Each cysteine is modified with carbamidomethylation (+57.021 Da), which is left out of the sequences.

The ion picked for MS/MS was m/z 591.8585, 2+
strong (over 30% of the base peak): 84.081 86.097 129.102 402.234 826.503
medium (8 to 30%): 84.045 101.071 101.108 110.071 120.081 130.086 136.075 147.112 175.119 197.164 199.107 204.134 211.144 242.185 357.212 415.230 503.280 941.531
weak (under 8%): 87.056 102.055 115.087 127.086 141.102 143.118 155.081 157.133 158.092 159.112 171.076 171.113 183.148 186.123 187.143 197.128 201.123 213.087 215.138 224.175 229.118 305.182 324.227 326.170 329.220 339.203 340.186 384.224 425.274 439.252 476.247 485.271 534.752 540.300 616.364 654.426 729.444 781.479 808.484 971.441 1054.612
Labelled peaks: imm. K-NH3 84.081 | imm. L/I 86.097 | a1 101.108 | y1-H2O 129.102 | y1-NH3 130.086 | y1 147.112 | internal TP-CO 171.113 | internal PL-CO 183.148 | y2-H2O 186.123 | internal LT-CO 187.143 | internal LT-H2O 197.128 | internal TP 199.107 | internal ID-CO 201.123 | y2 204.134 | internal PL 211.144 | internal DP 213.087 | internal LT 215.138 | b2-H2O 224.175 | internal ID 229.118 | b2 242.185 | y3 305.182 | internal PLL 324.227 | internal IDP 326.170 | a3 329.220 | b3-H2O 339.203 | b3-NH3 340.186 | b3 357.212 | y4-H2O 384.224 | y4 402.234 | internal PLLT 425.274 | internal IDPL 439.252 | y5-H2O 485.271 | y5 503.280 | y6 616.364 | y7 729.444 | b7 781.479 | y8-H2O 808.484 | y8 826.503 | y9 941.531 | y10 1054.612
Suggested sequence: KIDPLLTPTGK (99%)
Monoisotopic mass: 1181.7020 Da
Order taken from the database: none

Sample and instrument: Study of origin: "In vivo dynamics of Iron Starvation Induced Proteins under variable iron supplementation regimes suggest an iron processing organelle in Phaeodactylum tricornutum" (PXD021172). The sample material stems from Phaeodactylum tricornutum. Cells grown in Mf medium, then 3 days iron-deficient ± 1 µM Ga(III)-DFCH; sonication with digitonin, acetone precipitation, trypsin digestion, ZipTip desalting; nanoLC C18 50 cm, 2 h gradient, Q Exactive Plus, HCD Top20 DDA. Sample conditions: material: cells. The enzyme used for digestion was trypsin. Acquisition was done on Q Exactive Plus.